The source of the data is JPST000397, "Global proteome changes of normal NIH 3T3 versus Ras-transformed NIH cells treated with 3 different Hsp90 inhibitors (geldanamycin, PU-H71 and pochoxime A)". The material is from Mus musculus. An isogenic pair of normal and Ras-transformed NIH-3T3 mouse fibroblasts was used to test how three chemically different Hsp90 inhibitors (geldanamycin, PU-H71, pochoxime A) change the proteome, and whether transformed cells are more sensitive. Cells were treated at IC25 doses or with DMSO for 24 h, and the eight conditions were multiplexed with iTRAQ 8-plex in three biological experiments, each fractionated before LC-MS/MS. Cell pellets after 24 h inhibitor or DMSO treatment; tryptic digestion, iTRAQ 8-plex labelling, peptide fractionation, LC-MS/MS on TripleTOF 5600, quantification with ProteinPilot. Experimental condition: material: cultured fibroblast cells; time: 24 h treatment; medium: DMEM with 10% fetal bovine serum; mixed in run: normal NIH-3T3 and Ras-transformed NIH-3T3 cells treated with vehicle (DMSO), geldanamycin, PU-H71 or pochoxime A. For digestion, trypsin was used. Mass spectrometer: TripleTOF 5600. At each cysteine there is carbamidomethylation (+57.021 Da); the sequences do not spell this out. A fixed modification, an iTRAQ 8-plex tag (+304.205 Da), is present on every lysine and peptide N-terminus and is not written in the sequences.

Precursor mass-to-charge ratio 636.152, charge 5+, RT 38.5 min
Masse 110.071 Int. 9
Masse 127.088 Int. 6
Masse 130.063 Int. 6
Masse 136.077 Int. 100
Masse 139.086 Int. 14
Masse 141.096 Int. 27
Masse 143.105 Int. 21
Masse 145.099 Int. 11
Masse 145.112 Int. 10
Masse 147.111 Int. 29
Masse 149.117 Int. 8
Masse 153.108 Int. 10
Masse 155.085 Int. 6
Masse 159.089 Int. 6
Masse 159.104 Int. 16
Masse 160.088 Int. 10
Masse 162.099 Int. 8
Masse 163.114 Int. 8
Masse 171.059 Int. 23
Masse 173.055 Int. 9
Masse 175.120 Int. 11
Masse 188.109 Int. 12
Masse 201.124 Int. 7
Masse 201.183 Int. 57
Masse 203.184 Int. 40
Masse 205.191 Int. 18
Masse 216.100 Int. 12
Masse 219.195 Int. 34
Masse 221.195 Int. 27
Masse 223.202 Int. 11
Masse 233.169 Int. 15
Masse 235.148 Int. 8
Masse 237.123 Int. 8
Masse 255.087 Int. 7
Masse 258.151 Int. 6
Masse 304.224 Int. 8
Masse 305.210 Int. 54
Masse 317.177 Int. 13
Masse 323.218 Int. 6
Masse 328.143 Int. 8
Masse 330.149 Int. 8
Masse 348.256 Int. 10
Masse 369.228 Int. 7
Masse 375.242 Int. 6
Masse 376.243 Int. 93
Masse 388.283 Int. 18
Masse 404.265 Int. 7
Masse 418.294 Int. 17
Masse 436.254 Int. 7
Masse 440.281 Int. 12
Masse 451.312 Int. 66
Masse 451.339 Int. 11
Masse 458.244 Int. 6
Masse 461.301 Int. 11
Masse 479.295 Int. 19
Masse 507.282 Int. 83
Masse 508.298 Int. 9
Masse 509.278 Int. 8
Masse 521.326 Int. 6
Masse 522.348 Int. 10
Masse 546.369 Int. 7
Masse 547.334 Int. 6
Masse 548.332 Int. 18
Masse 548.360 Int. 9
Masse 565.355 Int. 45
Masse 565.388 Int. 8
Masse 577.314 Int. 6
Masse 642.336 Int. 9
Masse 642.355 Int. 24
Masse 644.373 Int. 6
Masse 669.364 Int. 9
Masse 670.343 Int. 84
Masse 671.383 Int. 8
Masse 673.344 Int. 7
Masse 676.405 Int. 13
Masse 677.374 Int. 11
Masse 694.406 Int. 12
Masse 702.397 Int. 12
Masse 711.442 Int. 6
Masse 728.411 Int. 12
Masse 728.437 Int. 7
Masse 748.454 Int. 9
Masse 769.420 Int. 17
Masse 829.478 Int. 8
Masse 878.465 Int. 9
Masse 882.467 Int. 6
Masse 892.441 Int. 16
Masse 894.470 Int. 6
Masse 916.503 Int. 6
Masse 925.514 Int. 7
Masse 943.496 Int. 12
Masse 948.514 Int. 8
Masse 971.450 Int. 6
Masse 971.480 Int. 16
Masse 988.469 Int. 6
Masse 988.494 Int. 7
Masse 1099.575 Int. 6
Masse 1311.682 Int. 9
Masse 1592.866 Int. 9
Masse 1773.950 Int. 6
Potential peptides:
1) AMYVSDKLEAGTVFINTYNK	0.99
PTMs: only the fixed ones
Backbone bonds with an ion: 12 of 19
Taxon: Mus musculus
Measured neutral mass: 3175.724 Da
Residues whose order the peaks leave open: S5-D6, L8-G11, T12-I15
Assigned peaks:
- Imm-Y, 136.077
- whole tag, 305.210
- a_1, 348.256
- b_1, 376.243
- y_1, 451.312
- a_2, 479.295
- b_2, 507.282
- y_2-17, 548.332
- y_2, 565.355
- a_3, 642.355
- b_3, 670.343
- b_7(2+), 702.397
- y_3, 728.437
- b_4, 769.420
- y_4, 829.478
- b_11-18(2+), 878.465
- y_5-18, 925.514
- y_5, 943.496
- b_6, 971.480
- b_11, 1773.950